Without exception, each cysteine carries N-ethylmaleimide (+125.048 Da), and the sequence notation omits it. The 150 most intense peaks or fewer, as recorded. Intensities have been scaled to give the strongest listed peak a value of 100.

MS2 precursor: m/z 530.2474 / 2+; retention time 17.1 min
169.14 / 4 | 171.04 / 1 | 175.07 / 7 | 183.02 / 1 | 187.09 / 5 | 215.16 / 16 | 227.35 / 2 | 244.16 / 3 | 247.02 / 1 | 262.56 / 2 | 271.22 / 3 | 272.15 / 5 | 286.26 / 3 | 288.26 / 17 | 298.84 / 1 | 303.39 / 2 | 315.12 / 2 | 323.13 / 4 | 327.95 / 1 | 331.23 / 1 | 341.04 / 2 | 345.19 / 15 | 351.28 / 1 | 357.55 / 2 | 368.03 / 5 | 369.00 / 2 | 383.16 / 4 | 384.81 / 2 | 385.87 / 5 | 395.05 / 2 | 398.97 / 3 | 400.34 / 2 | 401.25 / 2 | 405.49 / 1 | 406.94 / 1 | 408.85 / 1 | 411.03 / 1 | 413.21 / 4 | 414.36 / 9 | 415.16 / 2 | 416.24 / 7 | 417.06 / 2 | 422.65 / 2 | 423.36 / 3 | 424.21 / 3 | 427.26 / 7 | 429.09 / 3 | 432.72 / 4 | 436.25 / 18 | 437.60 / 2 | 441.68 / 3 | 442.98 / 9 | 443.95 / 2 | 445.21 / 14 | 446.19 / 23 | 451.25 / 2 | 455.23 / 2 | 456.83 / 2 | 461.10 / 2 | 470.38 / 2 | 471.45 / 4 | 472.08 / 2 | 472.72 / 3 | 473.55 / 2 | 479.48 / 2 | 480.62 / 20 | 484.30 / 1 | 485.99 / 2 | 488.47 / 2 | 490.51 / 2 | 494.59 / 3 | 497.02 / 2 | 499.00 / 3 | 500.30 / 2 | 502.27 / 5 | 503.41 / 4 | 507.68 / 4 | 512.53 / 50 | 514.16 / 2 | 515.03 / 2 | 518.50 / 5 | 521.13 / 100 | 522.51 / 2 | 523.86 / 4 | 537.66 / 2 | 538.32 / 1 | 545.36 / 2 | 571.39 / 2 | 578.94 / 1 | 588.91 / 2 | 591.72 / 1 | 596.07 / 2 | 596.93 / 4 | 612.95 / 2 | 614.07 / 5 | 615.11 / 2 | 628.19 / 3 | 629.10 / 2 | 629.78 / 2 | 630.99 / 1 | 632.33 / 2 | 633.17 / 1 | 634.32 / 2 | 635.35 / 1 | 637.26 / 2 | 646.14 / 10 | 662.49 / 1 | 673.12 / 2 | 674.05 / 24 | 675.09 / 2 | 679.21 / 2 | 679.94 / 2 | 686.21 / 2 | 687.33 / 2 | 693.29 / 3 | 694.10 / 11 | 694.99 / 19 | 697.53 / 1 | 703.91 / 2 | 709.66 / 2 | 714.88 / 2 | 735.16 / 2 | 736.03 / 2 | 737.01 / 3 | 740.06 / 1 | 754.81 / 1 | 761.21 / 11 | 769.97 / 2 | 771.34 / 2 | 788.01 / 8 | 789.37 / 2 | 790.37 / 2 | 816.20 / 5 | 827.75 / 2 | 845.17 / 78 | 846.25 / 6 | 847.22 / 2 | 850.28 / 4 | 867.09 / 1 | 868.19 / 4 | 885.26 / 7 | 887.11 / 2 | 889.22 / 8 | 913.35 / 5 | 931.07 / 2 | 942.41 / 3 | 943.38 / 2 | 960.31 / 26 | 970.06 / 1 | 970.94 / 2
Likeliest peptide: VDGNCTGLR
P(correct): 0.99
Modified residues: only the fixed ones; Molecular formula: C42H70N14O16S; Calculated monoisotopic mass: 1058.4815 Da; Explained intensity: 47%; Bond coverage: 8 of 8; Residues whose order the peaks leave open: none
Fragment matches: y1 at 175.07, y2 at 288.26, y3 at 345.19, y4 at 446.19, y5 at 674.05, y6 at 788.01, y7 at 845.17, y8 at 960.31, y8(2+) at 480.62, b2 at 215.16, b3 at 272.15, b5 at 614.07, b8 at 885.26, y7-H2O(2+) at 414.36, y8-H2O at 942.41, b4-H2O at 368.03, a2 at 187.09, precursor-H2O(2+) at 521.13, b4-H2O M+1 at 369.00, b5 M+1 at 615.11, y5 M+1 at 675.09, y7 M+1 at 846.25, y8-H2O M+1 at 943.38

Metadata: Peptides were generated by digestion with trypsin. MS instrument: Orbitrap Fusion Lumos | fragmentation: CID. Fragment m/z values are accurate only to about 0.5.